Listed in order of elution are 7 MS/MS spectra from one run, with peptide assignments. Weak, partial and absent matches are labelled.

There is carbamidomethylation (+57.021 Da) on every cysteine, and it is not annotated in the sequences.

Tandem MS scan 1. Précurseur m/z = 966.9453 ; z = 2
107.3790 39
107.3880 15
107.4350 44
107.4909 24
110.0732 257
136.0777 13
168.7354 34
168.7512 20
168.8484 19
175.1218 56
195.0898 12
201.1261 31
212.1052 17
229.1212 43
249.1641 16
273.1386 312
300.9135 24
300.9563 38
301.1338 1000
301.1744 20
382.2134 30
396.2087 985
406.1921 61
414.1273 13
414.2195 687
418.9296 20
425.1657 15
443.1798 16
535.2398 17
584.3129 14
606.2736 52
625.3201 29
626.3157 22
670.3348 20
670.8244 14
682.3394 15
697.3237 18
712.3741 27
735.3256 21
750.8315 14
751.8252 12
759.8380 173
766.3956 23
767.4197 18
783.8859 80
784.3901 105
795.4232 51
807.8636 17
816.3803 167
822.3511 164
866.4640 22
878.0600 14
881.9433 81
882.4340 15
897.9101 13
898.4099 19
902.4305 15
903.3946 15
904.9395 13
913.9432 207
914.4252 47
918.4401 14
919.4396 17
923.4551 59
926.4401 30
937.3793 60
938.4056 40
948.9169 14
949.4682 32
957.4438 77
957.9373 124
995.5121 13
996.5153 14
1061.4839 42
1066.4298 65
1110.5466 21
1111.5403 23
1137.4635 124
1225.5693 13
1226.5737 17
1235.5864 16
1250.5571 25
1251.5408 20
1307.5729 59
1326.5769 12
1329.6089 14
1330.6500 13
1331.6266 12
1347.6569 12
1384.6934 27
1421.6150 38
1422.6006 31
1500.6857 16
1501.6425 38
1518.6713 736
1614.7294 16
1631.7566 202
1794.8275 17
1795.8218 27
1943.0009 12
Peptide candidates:
- HYLPNGLAEDSEAECAR picked at isotope +1 [very high]
Organism: Brochothrix thermosphacta
Observed mass: 1931.876 Da (M+1 peak)
Marked peaks: y1 175.1218, y3 406.1921, y4 535.2398, y5 606.2736, y6 735.3256, y7 822.3511, y8 937.3793, y9 1066.4298, y10 1137.4635, y11 1250.5571, y12 1307.5729, y13 1421.6150, y14 1518.6713, y14²⁺ 759.8380, y15 1631.7566, y15²⁺ 816.3803, y16 1794.8275, y16²⁺ 897.9101, b2 301.1338, b3 414.2195, b5 625.3201, b6 682.3394, b7 795.4232, b8 866.4640, b9 995.5121, b10 1110.5466, y14-NH3 1501.6425, y14-H2O²⁺ 750.8315, y15-NH3 1614.7294, y15-NH3²⁺ 807.8636, b3-H2O 396.2087, a2 273.1386, parent-H2O²⁺ 957.4438, parent-NH3²⁺ 957.9373, internal-PN 212.1052, internal-LPNG 382.2134, Imm-H 110.0732, Imm-Y 136.0777, y16²⁺ 13C 898.4099, b9 13C 996.5153, b10 13C 1111.5403, y16 13C 1795.8218

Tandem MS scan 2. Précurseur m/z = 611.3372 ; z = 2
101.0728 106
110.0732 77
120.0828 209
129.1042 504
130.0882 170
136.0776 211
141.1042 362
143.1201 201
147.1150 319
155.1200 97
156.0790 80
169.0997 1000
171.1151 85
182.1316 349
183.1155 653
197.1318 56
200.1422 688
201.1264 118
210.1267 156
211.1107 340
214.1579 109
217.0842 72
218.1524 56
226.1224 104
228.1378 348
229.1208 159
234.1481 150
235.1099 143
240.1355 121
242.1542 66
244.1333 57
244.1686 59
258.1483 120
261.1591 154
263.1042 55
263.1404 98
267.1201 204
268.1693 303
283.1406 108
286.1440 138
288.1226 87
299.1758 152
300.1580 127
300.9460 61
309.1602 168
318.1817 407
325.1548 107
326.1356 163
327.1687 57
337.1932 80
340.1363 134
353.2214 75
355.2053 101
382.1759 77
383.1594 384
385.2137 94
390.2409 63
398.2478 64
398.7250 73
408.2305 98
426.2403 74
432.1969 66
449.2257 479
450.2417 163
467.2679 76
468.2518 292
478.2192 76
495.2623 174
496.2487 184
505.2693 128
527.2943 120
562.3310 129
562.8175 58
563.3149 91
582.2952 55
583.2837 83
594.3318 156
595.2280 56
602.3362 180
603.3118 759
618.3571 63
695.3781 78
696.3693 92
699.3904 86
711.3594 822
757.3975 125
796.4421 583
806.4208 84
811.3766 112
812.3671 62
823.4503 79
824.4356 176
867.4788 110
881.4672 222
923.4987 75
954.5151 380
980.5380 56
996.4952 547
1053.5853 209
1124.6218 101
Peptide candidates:
- LNAVQLSYN(deam)AK [low]
- LNAVQ(deam)LSYNAK [low]
Organism: Brochothrix thermosphacta
Observed mass: 1220.660 Da
Marked peaks, assuming the first: y1 147.1150, y2 218.1524, y4 496.2487, y5 583.2837, y6 696.3693, y7 824.4356, y8 923.4987, b2 228.1378, b3 299.1758, b4 398.2478, y1-H2O 129.1042, y1-NH3 130.0882, y2-NH3 201.1264, y5-H2O²⁺ 283.1406, y7-H2O 806.4208, b2-H2O 210.1267, b2-NH3 211.1107, a2 200.1422, parent-H2O²⁺ 602.3362, Imm-Q 101.0728, Imm-Y 136.0776

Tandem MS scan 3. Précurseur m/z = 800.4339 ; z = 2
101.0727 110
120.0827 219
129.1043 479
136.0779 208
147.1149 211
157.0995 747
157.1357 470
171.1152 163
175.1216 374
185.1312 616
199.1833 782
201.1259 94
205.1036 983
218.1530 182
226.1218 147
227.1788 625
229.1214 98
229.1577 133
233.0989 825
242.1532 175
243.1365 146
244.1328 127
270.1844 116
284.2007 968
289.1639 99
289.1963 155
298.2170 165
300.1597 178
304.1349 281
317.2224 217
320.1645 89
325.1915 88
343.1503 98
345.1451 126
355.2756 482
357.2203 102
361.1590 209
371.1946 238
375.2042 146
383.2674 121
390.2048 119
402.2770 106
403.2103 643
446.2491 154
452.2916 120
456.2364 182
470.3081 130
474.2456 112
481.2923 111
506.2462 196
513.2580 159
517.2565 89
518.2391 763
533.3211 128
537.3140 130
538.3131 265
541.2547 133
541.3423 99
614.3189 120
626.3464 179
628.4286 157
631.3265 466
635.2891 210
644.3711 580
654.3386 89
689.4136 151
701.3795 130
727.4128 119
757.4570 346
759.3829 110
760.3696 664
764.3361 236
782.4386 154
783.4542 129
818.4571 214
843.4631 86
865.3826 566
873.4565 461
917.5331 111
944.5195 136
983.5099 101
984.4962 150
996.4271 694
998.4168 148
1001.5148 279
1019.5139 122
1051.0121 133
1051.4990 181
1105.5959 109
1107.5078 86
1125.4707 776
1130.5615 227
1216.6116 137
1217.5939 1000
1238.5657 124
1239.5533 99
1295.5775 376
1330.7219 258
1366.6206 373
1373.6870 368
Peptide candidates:
- LLGVSEQIEIN(deam)NNR [high]
Error: +16.8 ppm
Organism: Brochothrix thermosphacta
Observed mass: 1598.853 Da
Marked peaks: y1 175.1216, y2 289.1639, y3 403.2103, y4 518.2391, y5 631.3265, y6 760.3696, y7 873.4565, y8 1001.5148, y9 1130.5615, y10 1217.5939, y12 1373.6870, b2 227.1788, b3 284.2007, b4 383.2674, b5 470.3081, b7 727.4128, y8-H2O 983.5099, y8-NH3 984.4962, b5-H2O 452.2916, a2 199.1833, a4 355.2756, internal-GVS-H2O 226.1218, internal-GVS 244.1328, internal-LGV 270.1844, internal-SEQ 345.1451, internal-LGVS 357.2203, Imm-Q 101.0727

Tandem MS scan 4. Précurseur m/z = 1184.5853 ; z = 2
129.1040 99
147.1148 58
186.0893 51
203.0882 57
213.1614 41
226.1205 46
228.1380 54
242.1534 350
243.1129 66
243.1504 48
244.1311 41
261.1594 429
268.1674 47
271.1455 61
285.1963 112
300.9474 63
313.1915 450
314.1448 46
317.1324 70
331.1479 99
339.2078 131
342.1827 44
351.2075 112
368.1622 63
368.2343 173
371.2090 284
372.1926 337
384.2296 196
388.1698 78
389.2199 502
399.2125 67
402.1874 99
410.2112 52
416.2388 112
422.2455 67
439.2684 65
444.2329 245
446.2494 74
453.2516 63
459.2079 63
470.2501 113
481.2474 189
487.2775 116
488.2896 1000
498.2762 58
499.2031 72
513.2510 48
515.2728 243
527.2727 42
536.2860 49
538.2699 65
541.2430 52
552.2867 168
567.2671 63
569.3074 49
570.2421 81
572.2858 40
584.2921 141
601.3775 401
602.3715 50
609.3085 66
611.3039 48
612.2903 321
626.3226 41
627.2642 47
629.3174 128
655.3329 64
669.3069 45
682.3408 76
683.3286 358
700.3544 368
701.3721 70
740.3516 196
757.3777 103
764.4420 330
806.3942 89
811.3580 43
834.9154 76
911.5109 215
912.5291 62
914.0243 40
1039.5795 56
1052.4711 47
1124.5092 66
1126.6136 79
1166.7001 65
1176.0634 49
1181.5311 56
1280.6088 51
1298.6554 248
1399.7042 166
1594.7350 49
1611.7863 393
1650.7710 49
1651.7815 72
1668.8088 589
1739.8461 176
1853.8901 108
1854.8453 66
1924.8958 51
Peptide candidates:
- GALAMANAGPDTN(deam)GSQFYIVQNK [high]
Error: +16.7 ppm
Observed mass: 2367.156 Da
Marked peaks: y1 147.1148, y2 261.1594, y3 389.2199, y4 488.2896, y5 601.3775, y6 764.4420, y7 911.5109, y8 1039.5795, y9 1126.6136, y11 1298.6554, y12 1399.7042, y14 1611.7863, y14²⁺ 806.3942, y15 1668.8088, y15²⁺ 834.9154, y16 1739.8461, y17 1853.8901, b3 242.1534, b4 313.1915, b5 444.2329, b6 515.2728, b7 629.3174, b8 700.3544, b9 757.3777, y1-H2O 129.1040, y2-H2O 243.1504, y2-NH3 244.1311, y3-H2O 371.2090, y3-NH3 372.1926, y15-NH3 1651.7815, b7-H2O 611.3039, b7-NH3 612.2903, b8-H2O 682.3408, b8-NH3 683.3286, b9-NH3 740.3516, a4 285.1963, a5 416.2388, a6 487.2775, parent-NH3²⁺ 1176.0634, internal-AN 186.0893, internal-AM 203.0882, internal-IV 213.1614, internal-AGP 226.1205, internal-VQ 228.1380, internal-QN 243.1129, internal-MAN 317.1324, internal-VQN 342.1827, internal-AMAN 388.1698, internal-QFYI 552.2867

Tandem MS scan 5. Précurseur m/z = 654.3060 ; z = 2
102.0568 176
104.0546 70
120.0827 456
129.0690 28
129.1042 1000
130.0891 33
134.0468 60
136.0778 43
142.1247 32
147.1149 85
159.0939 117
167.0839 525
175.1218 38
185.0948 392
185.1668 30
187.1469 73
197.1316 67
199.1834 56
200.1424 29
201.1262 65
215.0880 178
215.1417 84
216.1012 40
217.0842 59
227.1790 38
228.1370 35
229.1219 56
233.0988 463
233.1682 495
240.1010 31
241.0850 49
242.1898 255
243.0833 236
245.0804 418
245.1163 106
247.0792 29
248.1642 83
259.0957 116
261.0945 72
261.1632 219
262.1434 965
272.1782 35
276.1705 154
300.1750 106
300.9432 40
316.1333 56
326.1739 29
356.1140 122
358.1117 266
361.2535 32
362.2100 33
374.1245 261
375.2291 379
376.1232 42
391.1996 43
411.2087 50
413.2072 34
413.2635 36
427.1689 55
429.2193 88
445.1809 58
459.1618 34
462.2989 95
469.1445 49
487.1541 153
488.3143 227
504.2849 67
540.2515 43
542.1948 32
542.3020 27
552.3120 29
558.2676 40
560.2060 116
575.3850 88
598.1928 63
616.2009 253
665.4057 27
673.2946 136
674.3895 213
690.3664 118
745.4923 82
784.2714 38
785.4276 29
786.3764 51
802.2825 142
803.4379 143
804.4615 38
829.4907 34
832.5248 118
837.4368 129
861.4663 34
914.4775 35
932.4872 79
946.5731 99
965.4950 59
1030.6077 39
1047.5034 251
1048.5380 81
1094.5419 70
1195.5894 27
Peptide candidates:
- EMDEEWLLKD [very high]
Error: +17.1 ppm
Organism: Brochothrix thermosphacta
Observed mass: 1306.597 Da
Marked peaks: y1 134.0468, y2 262.1434, y3 375.2291, y4 488.3143, y5 674.3895, y6 803.4379, y7 932.4872, y8 1047.5034, b2 261.0945, b3 376.1232, y2-NH3 245.1163, y6-H2O 785.4276, y7-H2O 914.4775, b2-H2O 243.0833, b3-H2O 358.1117, b4-H2O 487.1541, b5-H2O 616.2009, b6-H2O 802.2825, a1 102.0568, a2 233.0988, internal-DEE-H2O 356.1140, internal-DEE 374.1245, internal-EWL-H2O 411.2087, internal-WLL 413.2635, internal-EEW-H2O 427.1689, internal-EWL 429.2193, internal-EEW 445.1809, internal-EWLL 542.3020, internal-EEWL 558.2676, internal-DEEW 560.2060, Imm-M 104.0546, Imm-W 159.0939

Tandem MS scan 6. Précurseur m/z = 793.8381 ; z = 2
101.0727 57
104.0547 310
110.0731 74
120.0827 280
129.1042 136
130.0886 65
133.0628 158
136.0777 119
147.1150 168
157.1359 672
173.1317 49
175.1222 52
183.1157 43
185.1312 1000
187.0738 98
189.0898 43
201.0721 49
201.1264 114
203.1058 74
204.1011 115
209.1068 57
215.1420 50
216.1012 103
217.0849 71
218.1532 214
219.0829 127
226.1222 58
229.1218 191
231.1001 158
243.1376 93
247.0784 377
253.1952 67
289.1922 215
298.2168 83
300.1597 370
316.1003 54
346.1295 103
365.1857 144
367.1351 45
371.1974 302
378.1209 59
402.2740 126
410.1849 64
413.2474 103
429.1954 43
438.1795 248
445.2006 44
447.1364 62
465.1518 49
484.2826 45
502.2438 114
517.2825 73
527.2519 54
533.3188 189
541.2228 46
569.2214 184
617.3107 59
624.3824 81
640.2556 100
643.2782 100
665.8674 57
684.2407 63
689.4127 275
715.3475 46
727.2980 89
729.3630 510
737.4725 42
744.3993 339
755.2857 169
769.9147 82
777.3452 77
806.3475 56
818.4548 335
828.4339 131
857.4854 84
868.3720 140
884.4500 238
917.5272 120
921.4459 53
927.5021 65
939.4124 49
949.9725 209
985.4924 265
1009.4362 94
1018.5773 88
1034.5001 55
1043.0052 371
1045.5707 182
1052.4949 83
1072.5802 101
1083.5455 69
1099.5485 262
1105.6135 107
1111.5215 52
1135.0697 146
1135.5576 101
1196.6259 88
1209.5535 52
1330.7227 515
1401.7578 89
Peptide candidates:
- MDMSLTMCHLYAN [high]
Error: +13.8 ppm
Organism: Brochothrix thermosphacta
Observed mass: 1585.662 Da
Marked peaks: y1 133.0628, y2 204.1011, y5 617.3107, y6 777.3452, y8 1009.4362, y10 1209.5535, b2 247.0784, b3 378.1209, b4 465.1518, y2-NH3 187.0738, b4-H2O 447.1364, a2 219.0829, Imm-M 104.0547, Imm-H 110.0731, Imm-Y 136.0777

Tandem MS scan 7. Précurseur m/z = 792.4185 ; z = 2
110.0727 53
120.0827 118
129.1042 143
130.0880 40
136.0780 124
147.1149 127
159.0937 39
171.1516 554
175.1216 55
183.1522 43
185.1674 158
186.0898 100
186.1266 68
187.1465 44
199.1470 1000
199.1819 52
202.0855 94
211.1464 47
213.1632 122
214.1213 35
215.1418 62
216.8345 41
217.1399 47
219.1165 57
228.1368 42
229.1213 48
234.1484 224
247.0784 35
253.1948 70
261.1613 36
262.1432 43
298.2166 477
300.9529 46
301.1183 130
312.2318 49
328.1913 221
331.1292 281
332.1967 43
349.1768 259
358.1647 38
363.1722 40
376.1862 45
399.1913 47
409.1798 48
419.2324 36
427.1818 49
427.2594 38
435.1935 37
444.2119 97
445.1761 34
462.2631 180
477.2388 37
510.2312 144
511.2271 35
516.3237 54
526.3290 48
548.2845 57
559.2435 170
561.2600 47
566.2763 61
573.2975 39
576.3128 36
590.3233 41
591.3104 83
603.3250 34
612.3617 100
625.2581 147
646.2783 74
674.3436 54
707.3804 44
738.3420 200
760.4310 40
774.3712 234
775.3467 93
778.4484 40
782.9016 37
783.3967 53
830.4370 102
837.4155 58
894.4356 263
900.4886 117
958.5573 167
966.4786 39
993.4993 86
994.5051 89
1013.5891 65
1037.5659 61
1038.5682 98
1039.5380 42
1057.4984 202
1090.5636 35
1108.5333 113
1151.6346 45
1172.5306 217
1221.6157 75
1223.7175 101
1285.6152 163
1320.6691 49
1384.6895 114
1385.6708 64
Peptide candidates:
- VVVLDYGVLDTM(ox)DK picked at isotope +1 [very high]
Observed mass: 1582.822 Da (M+1 peak)
Marked peaks: y1 147.1149, y2 262.1432, y3 409.1798, y4 510.2312, y5 625.2581, y6 738.3420, y7 837.4155, y8 894.4356, y9 1057.4984, y10 1172.5306, y11 1285.6152, y12 1384.6895, b2 199.1470, b3 298.2166, b5 526.3290, y1-H2O 129.1042, y1-NH3 130.0880, y5-CH4SO 561.2600, y6-CH4SO 674.3436, y8-CH4SO 830.4370, y9-CH4SO 993.4993, y10-CH4SO 1108.5333, y11-CH4SO 1221.6157, a2 171.1516, parent-H2O²⁺ 782.9016, parent-NH3²⁺ 783.3967, internal-VL-CO 185.1674, internal-VL 213.1632, internal-LD 229.1213, internal-VVL 312.2318, internal-VLD 328.1913, internal-VVLD 427.2594, internal-DYGV 435.1935, Imm-Y 136.0780, y9-CH4SO 13C 994.5051

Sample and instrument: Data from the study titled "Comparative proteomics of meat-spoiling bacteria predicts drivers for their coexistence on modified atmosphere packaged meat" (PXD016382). Sample conditions: material: bacterial cells; medium: meat simulation medium; time: exponential growth phase. Proteins were digested with trypsin. Mass spectrometer Q Exactive HF-X, fragmentation HCD.